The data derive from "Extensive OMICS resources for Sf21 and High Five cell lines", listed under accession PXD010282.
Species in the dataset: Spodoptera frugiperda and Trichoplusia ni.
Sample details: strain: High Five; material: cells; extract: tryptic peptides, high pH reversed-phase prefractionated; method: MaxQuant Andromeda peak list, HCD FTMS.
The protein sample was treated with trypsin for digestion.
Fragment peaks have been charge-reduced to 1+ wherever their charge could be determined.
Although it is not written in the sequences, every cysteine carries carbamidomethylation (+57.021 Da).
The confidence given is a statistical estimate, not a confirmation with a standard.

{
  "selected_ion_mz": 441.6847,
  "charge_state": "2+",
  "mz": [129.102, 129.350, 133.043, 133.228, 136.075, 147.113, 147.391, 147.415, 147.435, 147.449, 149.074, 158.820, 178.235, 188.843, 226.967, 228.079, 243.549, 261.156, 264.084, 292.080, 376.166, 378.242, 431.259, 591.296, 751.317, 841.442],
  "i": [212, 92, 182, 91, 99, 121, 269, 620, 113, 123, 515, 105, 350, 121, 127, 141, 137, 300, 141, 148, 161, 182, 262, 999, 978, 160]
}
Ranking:
* MCCGLGGK [0.99]
Theoretical neutral mass: 881.3558 Da
Precursor error: -1.0 ppm
Explained intensity: 52%
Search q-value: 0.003
Neutral mass: 881.355 Da
Order not shown by the fragments: G4-L5
Interpreted peaks:
* 129.102 = y1-H2O
* 133.043 = Imm-C(cam)
* 147.113 = y1
* 261.156 = y3
* 264.084 = a2
* 292.080 = b2
* 376.166 = y7++
* 431.259 = y5
* 591.296 = y6
* 751.317 = y7